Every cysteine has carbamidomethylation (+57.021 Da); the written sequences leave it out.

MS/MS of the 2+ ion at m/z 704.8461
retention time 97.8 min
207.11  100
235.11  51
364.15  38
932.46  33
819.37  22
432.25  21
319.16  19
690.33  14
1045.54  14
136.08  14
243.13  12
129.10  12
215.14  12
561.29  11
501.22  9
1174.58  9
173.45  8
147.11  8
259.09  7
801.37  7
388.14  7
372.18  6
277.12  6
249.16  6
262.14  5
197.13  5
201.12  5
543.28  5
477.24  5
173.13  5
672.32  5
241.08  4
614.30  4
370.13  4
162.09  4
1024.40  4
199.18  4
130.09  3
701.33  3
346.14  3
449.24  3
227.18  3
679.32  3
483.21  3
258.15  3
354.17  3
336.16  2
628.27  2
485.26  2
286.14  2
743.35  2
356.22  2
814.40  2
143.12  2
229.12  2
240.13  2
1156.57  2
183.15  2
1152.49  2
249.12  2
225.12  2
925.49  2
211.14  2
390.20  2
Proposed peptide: SFEIIEEELGDK
Chance of being right: 99%
Calculated mass: 1407.6769 Da | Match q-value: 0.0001 | Source protein: Precorrin-8X methylmutase (cbiC, D5RA12) | Location: 14-25 | Neutral mass: 1407.678 Da | Residues the ladder does not order: S1-F2
Peaks accounted for:
a2 207.11
b2 235.11
b3 364.15
y8 932.46
y7 819.37
y4 432.25
y3 319.16
y6 690.33
y9 1045.54
EI internal 243.13
y1-H2O 129.10
EI-CO internal 215.14
y5 561.29
IEEE internal 501.22
y10 1174.58
y1 147.11
EE internal 259.09
y7-H2O 801.37
EEE internal 388.14
IEE internal 372.18
FE internal 277.12
y2 262.14
y5-H2O 543.28
b4 477.24
y6-H2O 672.32
EE-H2O internal 241.08
EEE-H2O internal 370.13
II-CO internal 199.18
y1-NH3 130.09
b3-H2O 346.14
a4 449.24
II internal 227.18
IEE-H2O internal 354.17
a3 336.16
EIIE internal 485.26
LGD internal 286.14
EII internal 356.22
y10-H2O 1156.57
FE-CO internal 249.12
EI-H2O internal 225.12
FEI internal 390.20

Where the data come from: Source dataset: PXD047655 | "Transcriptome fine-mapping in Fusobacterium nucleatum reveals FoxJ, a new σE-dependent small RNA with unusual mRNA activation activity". Sample species: Fusobacterium nucleatum subsp. nucleatum ATCC 23726. Sample details: strain: ATCC 23726; material: cells; genome: NZ_CP028109.1. Proteins were subjected to digestion with trypsin. Which instrument and fragmentation? Orbitrap Fusion and HCD.